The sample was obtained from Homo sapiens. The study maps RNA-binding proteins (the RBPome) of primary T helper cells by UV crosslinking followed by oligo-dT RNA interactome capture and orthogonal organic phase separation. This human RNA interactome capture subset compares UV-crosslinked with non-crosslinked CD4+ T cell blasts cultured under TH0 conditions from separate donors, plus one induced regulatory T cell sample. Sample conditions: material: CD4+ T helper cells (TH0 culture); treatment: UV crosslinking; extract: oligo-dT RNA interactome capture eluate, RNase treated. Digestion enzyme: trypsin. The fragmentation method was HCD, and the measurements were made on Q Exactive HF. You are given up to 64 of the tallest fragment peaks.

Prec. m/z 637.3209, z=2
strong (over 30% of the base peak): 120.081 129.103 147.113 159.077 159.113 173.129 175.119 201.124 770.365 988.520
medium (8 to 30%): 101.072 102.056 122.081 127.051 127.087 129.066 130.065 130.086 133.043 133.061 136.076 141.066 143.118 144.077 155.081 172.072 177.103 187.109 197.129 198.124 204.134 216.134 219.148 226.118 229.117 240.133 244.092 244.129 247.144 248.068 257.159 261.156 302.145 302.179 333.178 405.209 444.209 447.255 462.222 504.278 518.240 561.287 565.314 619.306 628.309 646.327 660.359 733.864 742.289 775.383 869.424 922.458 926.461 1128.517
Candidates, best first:
1. [Carbamidomethyl]-RFFFDVGSNK | moderate
Neutral mass: 1272.627 Da
Matched peaks: [(129.10, "y1-H2O"), (120.08, "immonium F"), (770.37, "b5"), (147.11, "y1"), (244.13, "y2-NH3"), (130.09, "y1-NH3"), (261.16, "y2"), (504.28, "y5"), (619.31, "y6"), (405.21, "y4"), (926.46, "b7"), (869.42, "b6"), (628.31, "precursor-H2O 2+")]